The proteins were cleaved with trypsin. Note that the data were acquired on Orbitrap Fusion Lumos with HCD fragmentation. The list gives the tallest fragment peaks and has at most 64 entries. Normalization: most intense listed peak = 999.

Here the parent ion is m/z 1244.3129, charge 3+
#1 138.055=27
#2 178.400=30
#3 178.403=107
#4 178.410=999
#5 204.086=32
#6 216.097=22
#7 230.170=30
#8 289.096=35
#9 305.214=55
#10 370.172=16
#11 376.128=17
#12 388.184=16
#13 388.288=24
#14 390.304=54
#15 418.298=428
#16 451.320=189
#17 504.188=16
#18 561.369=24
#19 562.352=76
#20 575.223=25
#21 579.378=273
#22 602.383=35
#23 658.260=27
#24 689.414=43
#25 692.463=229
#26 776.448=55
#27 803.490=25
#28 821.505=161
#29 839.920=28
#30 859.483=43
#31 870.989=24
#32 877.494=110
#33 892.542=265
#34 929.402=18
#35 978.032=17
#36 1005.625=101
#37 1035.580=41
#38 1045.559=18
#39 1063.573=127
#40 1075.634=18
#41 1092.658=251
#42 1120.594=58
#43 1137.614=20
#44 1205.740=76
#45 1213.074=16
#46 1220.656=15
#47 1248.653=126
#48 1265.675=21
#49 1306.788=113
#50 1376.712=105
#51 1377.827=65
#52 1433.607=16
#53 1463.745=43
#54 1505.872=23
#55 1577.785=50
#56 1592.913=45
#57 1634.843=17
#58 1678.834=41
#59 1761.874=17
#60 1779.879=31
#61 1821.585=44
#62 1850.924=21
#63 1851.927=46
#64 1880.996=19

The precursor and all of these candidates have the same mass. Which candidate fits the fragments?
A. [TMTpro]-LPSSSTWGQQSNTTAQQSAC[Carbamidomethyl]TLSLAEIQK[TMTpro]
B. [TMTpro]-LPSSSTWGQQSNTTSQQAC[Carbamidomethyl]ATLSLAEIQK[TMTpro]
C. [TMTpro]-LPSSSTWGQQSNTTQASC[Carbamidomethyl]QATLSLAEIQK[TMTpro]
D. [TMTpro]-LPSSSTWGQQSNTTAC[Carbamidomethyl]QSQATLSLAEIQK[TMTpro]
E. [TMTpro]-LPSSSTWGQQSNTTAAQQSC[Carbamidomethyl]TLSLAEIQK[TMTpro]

Choice D ([TMTpro]-LPSSSTWGQQSNTTAC[Carbamidomethyl]QSQATLSLAEIQK[TMTpro]). b and y ions matched: 24 for A, 23 for B, 24 for C, 27 for D and 24 for E.

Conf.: confident, 99%
Identified fragments: 216.097 [QS internal] | 289.096 [C[Carbamidomethyl]Q internal] | 305.214 [whole tag] | 376.128 [C[Carbamidomethyl]QS internal] | 388.184 [NTTA internal] | 390.304 [a1] | 418.298 [b1] | 451.320 [y1] | 504.188 [C[Carbamidomethyl]QSQ internal] | 561.369 [y2-H2O] | 562.352 [y2-NH3] | 579.378 [y2] | 602.383 [b3] | 689.414 [b4] | 692.463 [y3] | 776.448 [b5] | 803.490 [y4-H2O] | 821.505 [y4] | 859.483 [b6-H2O] | 877.494 [b6] | 892.542 [y5] | 1005.625 [y6] | 1035.580 [a7] | 1045.559 [b7-H2O] | 1063.573 [b7] | 1075.634 [y7-NH3] | 1092.658 [y7] | 1120.594 [b8] | 1205.740 [y8] | 1220.656 [a9] | 1248.653 [b9] | 1306.788 [y9] | 1376.712 [b10] | 1377.827 [y10] | 1463.745 [b11] | 1505.872 [y11] | 1577.785 [b12] | 1592.913 [y12] | 1678.834 [b13] | 1761.874 [b14-H2O] | 1779.879 [b14] | 1850.924 [b15] | 1880.996 [y14]